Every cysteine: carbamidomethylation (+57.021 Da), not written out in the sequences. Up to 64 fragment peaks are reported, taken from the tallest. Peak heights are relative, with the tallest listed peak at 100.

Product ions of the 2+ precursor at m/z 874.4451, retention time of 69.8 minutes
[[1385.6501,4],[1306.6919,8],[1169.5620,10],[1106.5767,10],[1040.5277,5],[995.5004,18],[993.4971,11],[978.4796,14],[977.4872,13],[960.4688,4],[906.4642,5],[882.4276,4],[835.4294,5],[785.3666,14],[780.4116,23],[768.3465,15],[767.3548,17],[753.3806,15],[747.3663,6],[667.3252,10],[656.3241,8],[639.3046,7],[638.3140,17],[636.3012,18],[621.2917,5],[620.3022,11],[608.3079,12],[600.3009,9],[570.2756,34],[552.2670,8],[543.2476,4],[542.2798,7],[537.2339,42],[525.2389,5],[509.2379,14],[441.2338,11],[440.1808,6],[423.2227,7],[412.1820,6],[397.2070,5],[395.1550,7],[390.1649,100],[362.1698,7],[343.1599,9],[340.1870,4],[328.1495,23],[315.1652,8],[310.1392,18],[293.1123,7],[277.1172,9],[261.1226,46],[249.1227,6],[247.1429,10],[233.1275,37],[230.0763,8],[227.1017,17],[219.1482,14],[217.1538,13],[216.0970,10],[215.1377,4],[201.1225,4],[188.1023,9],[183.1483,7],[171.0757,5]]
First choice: NTPETLEPIPYEFVV 99%
Calculated mass: 1746.8716 Da
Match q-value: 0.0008
Measured neutral mass: 1746.876 Da
Peak labels: int. PYE at 390.16; int. PYEF at 537.23; int. PETLE at 570.28; int. TPE at 328.15; int. TPE-H2O at 310.14; int. PYEFV at 636.30; b9 at 995.50; b7-H2O at 767.35; b6-H2O at 638.31; y6 at 753.38; b7-NH3 at 768.35; b9-NH3 at 978.48; b7 at 785.37; y2 at 217.15; b9-H2O at 977.49; int. PETL at 441.23; int. PETLEP at 667.33; b2 at 216.10; a2 at 188.10; int. PIPYE at 600.30; b6 at 656.32; y11 at 1306.69; b6-NH3 at 639.30; int. PIPYEF at 747.37; int. YEF at 440.18; b5-H2O at 525.24; b5 at 543.25; b8 at 882.43; int. LEP at 340.19

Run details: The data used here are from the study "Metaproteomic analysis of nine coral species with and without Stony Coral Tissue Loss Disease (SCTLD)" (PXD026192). The sample: organism: Dichocoenia stokesii; material: coral nubbin (tissue with skeleton). The protein sample was treated with trypsin for digestion. Analysis was carried out on Orbitrap Fusion Lumos.